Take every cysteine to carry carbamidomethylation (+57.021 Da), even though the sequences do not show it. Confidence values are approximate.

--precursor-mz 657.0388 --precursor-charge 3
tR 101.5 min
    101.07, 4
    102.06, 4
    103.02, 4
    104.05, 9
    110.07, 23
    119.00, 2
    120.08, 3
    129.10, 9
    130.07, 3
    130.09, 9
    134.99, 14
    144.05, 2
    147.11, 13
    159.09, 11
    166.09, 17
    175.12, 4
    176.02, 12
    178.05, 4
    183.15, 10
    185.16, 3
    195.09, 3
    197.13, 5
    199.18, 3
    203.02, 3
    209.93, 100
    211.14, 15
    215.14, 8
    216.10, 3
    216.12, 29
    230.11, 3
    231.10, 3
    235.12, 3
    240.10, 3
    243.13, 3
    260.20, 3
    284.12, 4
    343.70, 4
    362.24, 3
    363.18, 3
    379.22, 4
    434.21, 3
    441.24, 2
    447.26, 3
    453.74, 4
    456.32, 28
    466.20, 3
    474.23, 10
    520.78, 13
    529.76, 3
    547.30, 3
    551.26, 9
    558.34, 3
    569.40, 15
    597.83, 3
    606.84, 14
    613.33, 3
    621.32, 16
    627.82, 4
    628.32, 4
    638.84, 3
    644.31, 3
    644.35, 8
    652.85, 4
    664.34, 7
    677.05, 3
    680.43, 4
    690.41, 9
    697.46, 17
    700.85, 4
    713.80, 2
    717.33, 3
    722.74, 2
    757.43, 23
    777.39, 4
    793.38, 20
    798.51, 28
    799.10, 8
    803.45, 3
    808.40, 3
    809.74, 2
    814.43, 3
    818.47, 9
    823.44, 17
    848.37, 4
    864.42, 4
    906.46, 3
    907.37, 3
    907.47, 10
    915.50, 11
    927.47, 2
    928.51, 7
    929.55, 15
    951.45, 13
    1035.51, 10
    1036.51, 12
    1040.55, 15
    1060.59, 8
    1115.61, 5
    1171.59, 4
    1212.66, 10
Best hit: LPIPHQAPGEMTQLPVIK
Posterior probability: 0.99
PTMs: none; Calculated mass: 1968.0867 Da; Precursor mass error: +4.0 ppm; Cleavages seen: 14 of 17; From protein: Cyclic AMP-responsive element-binding protein 3-like protein 1 (CREB3L1, Q96BA8); Observed mass: 1968.095 Da; Order not shown by the fragments: P4-H5, G9-E10, P15-V16
Peak annotations: 456.32 (y4), 798.51 (y7), 110.07 (H immonium), 757.43 (b7), 823.44 (y15^2+), 697.46 (y6), 211.14 (b2), 1040.55 (b10), 929.55 (y8), 569.40 (y5), 606.84 (y11^2+), 520.78 (b10^2+), 147.11 (y1), 1212.66 (y11), 183.15 (a2), 129.10 (y1-H2O), 104.05 (M immonium), 130.09 (y1-NH3), 644.35 (PIPHQA internal), 928.51 (y17^2+), 1115.61 (y10), 101.07 (Q immonium), 284.12 (PGE internal), 379.22 (b7^2+), 343.70 (b6^2+), 1171.59 (b11), 102.06 (E immonium), 628.32 (b12-H2O^2+ 13C), 700.85 (b13^2+), 627.82 (b12-H2O^2+), 680.43 (y6-NH3), 814.43 (y15-H2O^2+), 447.26 (b9-H2O^2+), 597.83 (y11-H2O^2+), 434.21 (PHQA internal), 260.20 (y2), 558.34 (b5), 363.18 (PHQ internal)

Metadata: Sampled organism(s): Homo sapiens. Experimental condition: strain: U2OS; material: cells; extract: SUMO-modified peptides enriched; method: Q Exactive HF, unfractionated; fraction: unfractionated. The digest was prepared with trypsin. Ion dissociation was performed by HCD.